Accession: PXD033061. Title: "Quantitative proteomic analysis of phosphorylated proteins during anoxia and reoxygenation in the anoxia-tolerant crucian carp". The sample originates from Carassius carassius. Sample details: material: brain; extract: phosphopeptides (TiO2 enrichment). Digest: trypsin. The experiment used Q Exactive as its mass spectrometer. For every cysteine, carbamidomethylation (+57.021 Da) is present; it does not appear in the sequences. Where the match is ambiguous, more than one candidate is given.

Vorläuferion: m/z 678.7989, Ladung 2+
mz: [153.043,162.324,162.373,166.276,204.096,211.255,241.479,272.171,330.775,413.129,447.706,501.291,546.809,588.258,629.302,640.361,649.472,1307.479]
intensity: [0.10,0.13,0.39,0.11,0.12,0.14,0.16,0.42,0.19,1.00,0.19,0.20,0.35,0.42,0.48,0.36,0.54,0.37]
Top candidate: (-17.03)-QEGDVEKPTDAGQ
Match confidence: fairly high, 90%
Molecular formula: C55H85N15O25; Monoisotopic mass: 1355.5841 Da; Precursor mass error: -0.6 ppm; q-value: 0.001; Observed mass: 1355.583 Da; Stretches of unproven order: Q1-D4, V5-K7, P8-A11, G12-Q13
Fragment matches:
  204.096 y2
  413.129 b4
  588.258 y6